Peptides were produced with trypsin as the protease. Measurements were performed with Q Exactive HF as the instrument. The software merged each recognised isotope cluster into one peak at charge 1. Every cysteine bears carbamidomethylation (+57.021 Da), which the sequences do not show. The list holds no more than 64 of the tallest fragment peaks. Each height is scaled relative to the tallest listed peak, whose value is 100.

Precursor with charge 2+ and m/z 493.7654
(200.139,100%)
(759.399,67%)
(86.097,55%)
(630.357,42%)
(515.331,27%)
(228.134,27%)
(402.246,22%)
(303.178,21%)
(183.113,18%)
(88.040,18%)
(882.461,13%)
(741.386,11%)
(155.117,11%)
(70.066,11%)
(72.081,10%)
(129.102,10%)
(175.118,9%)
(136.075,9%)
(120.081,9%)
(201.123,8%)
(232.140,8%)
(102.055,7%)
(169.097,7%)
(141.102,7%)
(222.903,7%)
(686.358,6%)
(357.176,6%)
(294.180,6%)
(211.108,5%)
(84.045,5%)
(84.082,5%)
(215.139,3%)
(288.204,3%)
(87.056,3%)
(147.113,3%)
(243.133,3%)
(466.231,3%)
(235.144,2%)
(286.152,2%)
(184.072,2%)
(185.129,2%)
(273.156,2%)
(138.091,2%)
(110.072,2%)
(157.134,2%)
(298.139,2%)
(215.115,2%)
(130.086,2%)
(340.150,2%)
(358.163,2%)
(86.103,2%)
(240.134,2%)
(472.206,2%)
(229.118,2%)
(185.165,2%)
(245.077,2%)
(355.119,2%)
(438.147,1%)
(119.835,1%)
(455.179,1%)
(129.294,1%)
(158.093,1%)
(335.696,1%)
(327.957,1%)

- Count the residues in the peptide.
  Residues: 9.

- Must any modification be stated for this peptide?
  None to report.

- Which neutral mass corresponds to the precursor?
  Multiplying (m/z − 1.00728) by 2 gives a neutral mass of 985.516 Da.

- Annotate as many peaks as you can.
  175.12 (y_1 +R), 232.14 (y_2 +G), 303.18 (y_3 +A), 402.25 (y_4 +V), 515.33 (y_5 +L), 630.36 (y_6 +D), 759.40 (y_7 +E), 228.13 (b_2 +NL), 357.18 (b_3 +E), 472.21 (b_4 +D), 158.09 (y_1-NH3), 215.12 (y_2-NH3), 286.15 (y_3-NH3), 741.39 (y_7-H2O), 211.11 (b_2-NH3), 340.15 (b_3-NH3), 455.18 (b_4-NH3), 87.06 (a_1), 200.14 (a_2), 201.12 (internal-DL-CO), 215.14 (internal-LE-CO), 229.12 (internal-DL), 243.13 (internal-LE), 245.08 (internal-ED), 358.16 (internal-LED), 72.08 (Imm-V), 84.05 (Imm-E-H2O), 86.10 (Imm-L/I), 88.04 (Imm-D), 102.06 (Imm-E)

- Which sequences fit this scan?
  {"NLEDLVAGR": "confident"}